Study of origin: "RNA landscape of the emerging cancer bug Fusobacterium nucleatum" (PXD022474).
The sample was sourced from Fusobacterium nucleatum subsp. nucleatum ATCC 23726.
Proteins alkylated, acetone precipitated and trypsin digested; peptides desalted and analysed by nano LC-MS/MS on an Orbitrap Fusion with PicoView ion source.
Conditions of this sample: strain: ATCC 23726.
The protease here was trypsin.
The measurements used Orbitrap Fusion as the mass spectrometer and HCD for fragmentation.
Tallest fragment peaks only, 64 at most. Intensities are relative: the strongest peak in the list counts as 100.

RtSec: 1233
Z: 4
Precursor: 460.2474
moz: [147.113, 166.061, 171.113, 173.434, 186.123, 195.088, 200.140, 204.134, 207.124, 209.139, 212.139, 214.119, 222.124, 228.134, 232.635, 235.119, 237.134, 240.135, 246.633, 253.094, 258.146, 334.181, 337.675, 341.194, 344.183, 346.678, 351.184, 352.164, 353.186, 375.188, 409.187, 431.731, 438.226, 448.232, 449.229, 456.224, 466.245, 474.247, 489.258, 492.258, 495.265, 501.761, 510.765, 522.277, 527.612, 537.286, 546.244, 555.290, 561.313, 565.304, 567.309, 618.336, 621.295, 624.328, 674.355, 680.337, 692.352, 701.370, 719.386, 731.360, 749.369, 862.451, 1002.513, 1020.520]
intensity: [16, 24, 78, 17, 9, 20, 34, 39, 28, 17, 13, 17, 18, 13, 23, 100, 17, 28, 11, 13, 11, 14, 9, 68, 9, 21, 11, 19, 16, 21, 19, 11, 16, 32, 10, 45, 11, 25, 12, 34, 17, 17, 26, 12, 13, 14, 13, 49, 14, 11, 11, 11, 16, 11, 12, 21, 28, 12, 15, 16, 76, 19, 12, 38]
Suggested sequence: (ac)-SKPHVNIGTIGHVDHGK
Reliability: very likely, 85%
Formula: C80H128N26O24
Precursor error: +0.6 ppm
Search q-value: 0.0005
Source protein: Elongation factor Tu (tuf, Q8R603)
Protein positions: 9-25
Species: Fusobacterium nucleatum
Precursor neutral mass: 1836.960 Da
Residues whose order the peaks leave open: S1-K2, G8-T9
Labelled peaks:
mz,ion
147.11,y1
171.11,IG internal
186.12,y2-H2O
195.09,GH internal
200.14,NI-CO internal
204.13,y2
207.12,PH-CO internal
209.14,HV-CO internal
214.12,VN internal
228.13,NI internal
235.12,PH internal
237.13,HV internal
240.14,b2-H2O
246.63,b4²⁺
253.09,DH internal
258.15,b2
337.68,y6-H2O²⁺
341.19,y3
344.18,b6-H2O²⁺
346.68,y6²⁺
352.16,HVD internal
353.19,b6²⁺
375.19,y7²⁺
431.73,y8²⁺
448.23,PHVN internal
456.22,y4
474.25,b4-H2O
492.26,b4
495.27,y14³⁺
501.76,y10-H2O²⁺
510.77,y10²⁺
527.61,y15³⁺
537.29,y5-H2O
555.29,y5
561.31,PHVNI internal
565.30,b11-NH3²⁺
567.31,y11²⁺
618.34,PHVNIG internal
624.33,y12²⁺
692.35,y6
731.36,y7-H2O
749.37,y7
862.45,y8
1002.51,y10-H2O
1020.52,y10